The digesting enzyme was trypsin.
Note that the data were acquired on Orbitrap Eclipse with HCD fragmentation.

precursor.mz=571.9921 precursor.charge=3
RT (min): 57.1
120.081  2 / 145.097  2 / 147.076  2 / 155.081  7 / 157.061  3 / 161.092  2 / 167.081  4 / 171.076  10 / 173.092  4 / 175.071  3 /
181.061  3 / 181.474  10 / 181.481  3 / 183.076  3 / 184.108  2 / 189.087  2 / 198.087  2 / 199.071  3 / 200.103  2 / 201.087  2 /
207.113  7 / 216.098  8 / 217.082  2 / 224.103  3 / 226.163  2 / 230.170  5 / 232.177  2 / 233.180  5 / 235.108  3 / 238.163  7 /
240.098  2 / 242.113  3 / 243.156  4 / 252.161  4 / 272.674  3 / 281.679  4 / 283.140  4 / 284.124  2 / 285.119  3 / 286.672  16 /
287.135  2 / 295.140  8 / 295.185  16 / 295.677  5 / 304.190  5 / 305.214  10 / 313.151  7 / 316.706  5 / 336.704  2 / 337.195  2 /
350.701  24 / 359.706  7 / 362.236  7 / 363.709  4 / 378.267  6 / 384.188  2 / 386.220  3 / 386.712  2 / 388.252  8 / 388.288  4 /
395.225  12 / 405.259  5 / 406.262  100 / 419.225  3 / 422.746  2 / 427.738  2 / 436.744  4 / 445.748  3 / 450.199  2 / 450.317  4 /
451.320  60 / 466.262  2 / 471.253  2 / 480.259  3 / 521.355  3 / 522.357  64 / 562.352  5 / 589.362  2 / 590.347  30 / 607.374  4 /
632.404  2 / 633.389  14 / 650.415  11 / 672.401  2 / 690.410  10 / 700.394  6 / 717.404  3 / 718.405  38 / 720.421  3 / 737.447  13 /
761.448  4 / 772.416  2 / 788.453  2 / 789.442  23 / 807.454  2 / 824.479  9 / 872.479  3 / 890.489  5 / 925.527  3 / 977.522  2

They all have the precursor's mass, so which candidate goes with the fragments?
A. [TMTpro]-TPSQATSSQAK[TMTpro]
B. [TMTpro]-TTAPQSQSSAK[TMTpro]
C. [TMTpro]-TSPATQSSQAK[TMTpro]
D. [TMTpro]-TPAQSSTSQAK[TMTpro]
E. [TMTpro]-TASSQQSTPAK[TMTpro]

A
Matched b and y fragment ions: 13 for A, 6 for B, 10 for C, 9 for D and 4 for E.

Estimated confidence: 99%
Fragment ions:
406.26 b1
522.36 y2
451.32 y1
718.41 b4
590.35 b3
789.44 b5
633.39 y3-NH3
737.45 y4
650.42 y3
171.08 internal TS-H2O
305.21 intact tag
690.41 a4
824.48 y5
295.14 internal PSQ-H2O
216.10 internal SQ
155.08 internal AT-H2O
313.15 internal PSQ
378.27 a1
700.39 b4-H2O
890.49 b6
562.35 a3
173.09 internal AT
761.45 a5
872.48 b6-H2O
720.42 y4-NH3
925.53 y6
175.07 internal SS
157.06 internal SS-H2O
147.08 internal SS-CO
632.40 y3-H2O
384.19 internal PSQA
200.10 internal QA
807.45 y5-NH3
189.09 internal TS
772.42 b5-NH3
161.09 internal TS-CO
198.09 internal SQ-H2O
226.16 y1^2+
287.14 internal SQA
977.52 b7
145.10 internal AT-CO